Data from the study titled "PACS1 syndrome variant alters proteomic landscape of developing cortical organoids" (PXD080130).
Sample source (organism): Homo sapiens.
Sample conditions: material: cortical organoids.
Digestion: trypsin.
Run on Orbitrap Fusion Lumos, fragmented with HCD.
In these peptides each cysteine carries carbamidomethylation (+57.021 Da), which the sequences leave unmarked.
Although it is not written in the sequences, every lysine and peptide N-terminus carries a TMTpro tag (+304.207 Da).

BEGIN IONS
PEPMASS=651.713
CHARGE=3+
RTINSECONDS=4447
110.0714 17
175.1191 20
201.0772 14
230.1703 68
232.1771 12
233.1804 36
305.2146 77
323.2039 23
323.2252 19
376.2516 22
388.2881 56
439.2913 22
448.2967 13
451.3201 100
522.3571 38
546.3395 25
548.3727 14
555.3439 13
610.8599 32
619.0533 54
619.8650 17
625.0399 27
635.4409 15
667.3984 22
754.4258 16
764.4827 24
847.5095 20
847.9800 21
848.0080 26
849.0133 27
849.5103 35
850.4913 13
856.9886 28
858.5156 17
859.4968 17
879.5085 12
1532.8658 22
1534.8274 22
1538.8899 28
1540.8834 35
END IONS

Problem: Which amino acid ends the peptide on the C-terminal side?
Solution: Lysine (K).

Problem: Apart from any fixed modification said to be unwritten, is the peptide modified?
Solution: Yes. Mods: phosphorylation on S3.

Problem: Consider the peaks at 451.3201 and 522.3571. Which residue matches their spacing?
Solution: Between the peaks lies a gap of 71.0370, matching alanine (A), for which the residue mass is 71.0371.

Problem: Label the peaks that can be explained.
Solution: 451.3201 (y1), 522.3571 (y2), 635.4409 (y3), 764.4827 (y4), 879.5085 (y5), 376.2516 (b1), 439.2913 (b3-H3PO4 2+), 546.3395 (b5-H3PO4 2+), 610.8599 (b6-H3PO4 2+), 667.3984 (b7-H3PO4 2+), 619.0533 (precursor-H3PO4 3+), 305.2146 (intact tag)

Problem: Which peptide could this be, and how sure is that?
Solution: AKS[Phospho]VDEIAK
Est. probability: 0.99
Competing matches: nothing close

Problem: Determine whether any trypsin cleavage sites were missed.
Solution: Yes; the enzyme missed 1, after K2.

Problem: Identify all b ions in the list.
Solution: b1.